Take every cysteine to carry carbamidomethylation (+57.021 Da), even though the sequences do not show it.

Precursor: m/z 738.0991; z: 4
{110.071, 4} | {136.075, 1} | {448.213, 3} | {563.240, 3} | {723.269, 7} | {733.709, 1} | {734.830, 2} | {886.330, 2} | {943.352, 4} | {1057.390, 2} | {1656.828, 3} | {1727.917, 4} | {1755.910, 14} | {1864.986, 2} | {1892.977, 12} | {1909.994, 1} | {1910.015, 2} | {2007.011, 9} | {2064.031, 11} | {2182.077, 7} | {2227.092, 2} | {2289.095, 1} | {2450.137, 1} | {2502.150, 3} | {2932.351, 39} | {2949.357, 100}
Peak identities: 448.213 = y4, 563.240 = y5, 723.269 = y6, 886.330 = y7, 943.352 = y8, 1057.390 = y9, 1656.828 = b13, 1755.910 = b14, 1892.977 = b15, 2007.011 = b16, 2064.031 = b17, 2227.092 = b18, 2502.150 = b20, 2450.137 = y20-NH3, 1727.917 = a14, 1864.986 = a15, 2949.357 = prec, 110.071 = immonium H, 136.075 = immonium Y
Shortlist:
1) [Gln->pyro-Glu]-QEELCLARQYRLIVHNGYCDGRSE (prob. 90%)
Formula: C124H193N39O41S2; Calculated mass: 2948.3658 Da; Precursor error: +0.5 ppm; Intensity explained: 78%; Protein: Retinol-binding protein 4 (RBP4, P02753); Species: Homo sapiens; Stretches of unproven order: Q1-I13, G21-E24

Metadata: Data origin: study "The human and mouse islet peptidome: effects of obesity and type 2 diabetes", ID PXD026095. Species listed for the study: Homo sapiens and Mus musculus. Take into account that no protease digestion was applied to these peptides. These spectra were measured on Q Exactive.